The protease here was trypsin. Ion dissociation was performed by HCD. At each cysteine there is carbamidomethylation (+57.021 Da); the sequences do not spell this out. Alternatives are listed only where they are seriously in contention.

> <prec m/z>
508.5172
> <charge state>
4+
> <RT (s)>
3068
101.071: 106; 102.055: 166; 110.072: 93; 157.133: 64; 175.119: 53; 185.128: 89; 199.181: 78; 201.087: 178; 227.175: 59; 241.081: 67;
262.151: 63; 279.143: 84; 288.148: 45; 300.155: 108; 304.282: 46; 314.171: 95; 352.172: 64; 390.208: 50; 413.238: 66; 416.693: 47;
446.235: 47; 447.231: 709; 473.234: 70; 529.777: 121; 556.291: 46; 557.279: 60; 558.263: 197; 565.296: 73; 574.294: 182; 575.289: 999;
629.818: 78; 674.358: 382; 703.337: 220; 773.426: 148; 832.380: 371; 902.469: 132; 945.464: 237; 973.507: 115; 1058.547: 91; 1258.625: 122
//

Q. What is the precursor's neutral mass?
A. The neutral mass is 2030.040 Da, from (m/z − 1.00728) × 4.

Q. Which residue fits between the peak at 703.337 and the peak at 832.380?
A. Subtraction gives 129.043, which matches the residue mass of glutamate (E) (129.043).

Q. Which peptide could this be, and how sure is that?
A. TRTSQEELLAEVVQGQSR [confident, 99%]

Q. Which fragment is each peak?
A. immonium Q = 101.071; immonium E = 102.055; internal LA-CO = 157.133; y_1 = 175.119; internal LA = 185.128; internal LL-CO = 199.181; internal AE = 201.087; internal LL = 227.175; y_2 = 262.151; y_5++ = 288.148; internal AEV = 300.155; internal LAE = 314.171; b_6++ = 352.172; y_3 = 390.208; internal LAEV = 413.238; b_7++ = 416.693; b_4 = 446.235; y_4 = 447.231; b_8++ = 473.234; b_9++ = 529.777; y_5-NH3 = 558.263; b_10++ = 565.296; b_5 = 574.294; y_5 = 575.289; b_11++ = 629.818; y_6 = 674.358; b_6 = 703.337; y_7 = 773.426; b_7 = 832.380; y_8 = 902.469; b_8 = 945.464; y_9 = 973.507; b_9 = 1058.547; b_11 = 1258.625

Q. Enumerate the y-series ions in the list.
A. y1, y2, y3, y4, y5, y6, y7, y8 and y9.